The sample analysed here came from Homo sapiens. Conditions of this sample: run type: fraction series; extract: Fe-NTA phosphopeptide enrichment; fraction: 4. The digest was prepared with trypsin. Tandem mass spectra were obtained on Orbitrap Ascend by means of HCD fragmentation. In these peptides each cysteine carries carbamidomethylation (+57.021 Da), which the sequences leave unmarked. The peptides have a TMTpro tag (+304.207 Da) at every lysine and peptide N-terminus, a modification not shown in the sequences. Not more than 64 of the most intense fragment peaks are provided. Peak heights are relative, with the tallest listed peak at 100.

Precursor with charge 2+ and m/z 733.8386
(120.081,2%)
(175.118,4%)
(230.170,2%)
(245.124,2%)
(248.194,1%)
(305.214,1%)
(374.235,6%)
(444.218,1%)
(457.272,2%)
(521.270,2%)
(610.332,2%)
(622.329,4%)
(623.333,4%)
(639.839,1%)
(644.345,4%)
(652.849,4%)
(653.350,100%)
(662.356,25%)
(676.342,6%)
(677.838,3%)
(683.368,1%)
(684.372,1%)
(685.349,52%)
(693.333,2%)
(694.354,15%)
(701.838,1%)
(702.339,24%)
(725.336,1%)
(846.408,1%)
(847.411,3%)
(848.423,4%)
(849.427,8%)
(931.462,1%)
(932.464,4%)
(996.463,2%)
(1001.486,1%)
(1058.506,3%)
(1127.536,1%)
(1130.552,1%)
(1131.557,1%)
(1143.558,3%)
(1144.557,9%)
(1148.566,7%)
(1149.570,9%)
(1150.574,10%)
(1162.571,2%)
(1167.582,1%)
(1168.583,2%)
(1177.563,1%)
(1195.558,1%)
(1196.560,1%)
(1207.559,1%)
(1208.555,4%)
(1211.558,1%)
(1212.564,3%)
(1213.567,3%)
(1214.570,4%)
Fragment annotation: y1 +R = 175.118; y6 = 622.329; y8 +PE = 848.423; y2-17 = 245.124; y9-64 = 931.462; b2-98 = 521.270; a1 = 444.218; precursor-64^2 = 701.838; precursor-17^2 = 725.336; imm(F) = 120.081; intact tag = 305.214
Interpretation: S[Phospho]M[Oxidation]PEGFGVSR (prob. 90%)
PTMs: phosphorylation on S1 and oxidation on M2
Molecular formula: C53[13C]7H97N14[15N]2O22PS
Precursor mass error: +2.0 ppm
Intensity explained: 7%
Backbone bonds with an ion: 3 of 9
Protein match: Signal-induced proliferation-associated 1-like protein 1 (SIPA1L1, O43166)
Species: Homo sapiens
Neutral mass: 1465.663 Da